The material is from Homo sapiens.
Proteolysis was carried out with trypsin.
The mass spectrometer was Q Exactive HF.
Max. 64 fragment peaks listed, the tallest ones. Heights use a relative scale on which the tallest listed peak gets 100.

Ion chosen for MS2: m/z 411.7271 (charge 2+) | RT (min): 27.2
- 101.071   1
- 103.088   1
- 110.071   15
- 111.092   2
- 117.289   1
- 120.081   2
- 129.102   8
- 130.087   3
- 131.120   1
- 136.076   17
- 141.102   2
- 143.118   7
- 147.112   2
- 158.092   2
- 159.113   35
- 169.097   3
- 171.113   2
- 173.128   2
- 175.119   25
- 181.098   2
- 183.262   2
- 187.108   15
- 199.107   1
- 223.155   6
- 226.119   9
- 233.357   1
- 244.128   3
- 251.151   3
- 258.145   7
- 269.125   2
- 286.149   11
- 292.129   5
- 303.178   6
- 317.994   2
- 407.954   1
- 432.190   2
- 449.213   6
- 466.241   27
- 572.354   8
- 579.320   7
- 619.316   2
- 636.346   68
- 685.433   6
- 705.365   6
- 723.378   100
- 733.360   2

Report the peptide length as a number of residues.
A total of 7 residues.

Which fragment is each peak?
imm Q 101.071 | imm Y 136.076 | int. GL-CO 143.118 | y1-NH3 158.092 | a2 159.113 | b2-H2O 169.097 | int. GL 171.113 | y1 175.119 | b2 187.108 | b3-H2O 226.119 | b3 244.128 | int. SGL 258.145 | y2-NH3 286.149 | int. YQ 292.129 | y2 303.178 | y3-NH3 449.213 | y3 466.241 | y4 579.320 | y5-NH3 619.316 | y5 636.346 | y6-H2O 705.365 | y6 723.378

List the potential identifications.
VSGLYQR (confidence 0.99)

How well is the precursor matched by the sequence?
The calculated value is m/z 411.7271, and the resulting error is +0.1 ppm.